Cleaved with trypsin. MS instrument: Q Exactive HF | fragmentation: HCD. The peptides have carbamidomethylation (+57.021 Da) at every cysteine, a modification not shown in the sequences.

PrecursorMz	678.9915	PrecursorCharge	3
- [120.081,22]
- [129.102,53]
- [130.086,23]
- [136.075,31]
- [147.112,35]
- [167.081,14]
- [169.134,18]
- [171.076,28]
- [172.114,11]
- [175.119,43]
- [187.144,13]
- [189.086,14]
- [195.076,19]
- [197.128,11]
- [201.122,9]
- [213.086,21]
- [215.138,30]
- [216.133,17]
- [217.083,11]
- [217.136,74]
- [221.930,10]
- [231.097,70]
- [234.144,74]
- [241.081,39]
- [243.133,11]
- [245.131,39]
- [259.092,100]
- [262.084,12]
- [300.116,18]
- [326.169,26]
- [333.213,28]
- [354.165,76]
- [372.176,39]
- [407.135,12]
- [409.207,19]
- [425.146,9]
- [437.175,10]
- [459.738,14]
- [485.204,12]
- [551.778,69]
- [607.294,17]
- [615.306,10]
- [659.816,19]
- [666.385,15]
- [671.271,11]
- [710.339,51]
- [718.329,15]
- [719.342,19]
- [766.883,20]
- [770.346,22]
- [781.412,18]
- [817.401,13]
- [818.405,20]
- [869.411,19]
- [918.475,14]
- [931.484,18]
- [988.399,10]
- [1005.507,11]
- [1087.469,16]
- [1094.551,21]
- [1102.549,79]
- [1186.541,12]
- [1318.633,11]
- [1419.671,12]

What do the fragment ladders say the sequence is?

The precursor ion at m/z 678.9915 carries charge 3+, so its neutral mass is 2033.953 Da.

Starting from water plus a proton (19.018), the y series reads from the C-terminus:
y1 147.112: +128.094 = K
y2 234.144: +87.032 = S
y3 333.213: +99.069 = V
y 666.385: +333.172 = unidentified residues
y 781.412: +115.027 = D
y 918.475: +137.063 = H
y 1005.507: +87.032 = S
y 1102.549: +97.042 = P
y 1318.633: +216.084 = a gap that may be D + T, or E + S (this step gives no order)
y 1419.671: +101.038 = T
Remainder from the last y ion to MH+: 615.29 = unidentified residues

b ladder (N-terminus first), start = proton (1.007):
b2 259.092: +258.085 = perhaps E + E
b3 372.176: +113.084 = L/I

Given the precursor mass, the b ion at 372.176 and the y ion at 1419.671 break bonds that are 244.12 apart: a gap that may be F + P, or L/I + M (this step gives no order)

The steps fix {258.085}L{244.12}T{216.084}PSHD{333.172}VSK, where a mass stands for residues that they leave open. Any L could be I.

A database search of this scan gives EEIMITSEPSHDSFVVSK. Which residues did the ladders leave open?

258.085 Da is EE, whose residues add up to 258.085.
244.12 Da is MI, whose residues add up to 244.125.
216.084 Da is SE, whose residues add up to 216.075.
333.172 Da is SFV, whose residues add up to 333.169.
Peptide mass: 2033.962 Da (calculated).

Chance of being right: 99%
Interpreted peaks:
* 147.112 = y1
* 234.144 = y2
* 333.213 = y3
* 666.385 = y6
* 781.412 = y7
* 918.475 = y8
* 459.738 = y8^2
* 1005.507 = y9
* 1102.549 = y10
* 551.778 = y10^2
* 1318.633 = y12
* 659.816 = y12^2
* 1419.671 = y13
* 710.339 = y13^2
* 766.883 = y14^2
* 259.092 = b2
* 372.176 = b3
* 129.102 = y1-18
* 130.086 = y1-17
* 216.133 = y2-18
* 607.294 = y11-18^2
* 241.081 = b2-18
* 354.165 = b3-18
* 485.204 = b4-18
* 231.097 = a2
* 171.076 = TS-18 internal
* 187.144 = IT-28 internal
* 189.086 = TS internal
* 197.128 = IT-18 internal
* 215.138 = IT internal
* 217.083 = SE internal
* 217.136 = IM-28 internal
* 243.133 = EI internal
* 245.131 = IM internal
* 437.175 = PSHD internal
* 120.081 = immonium F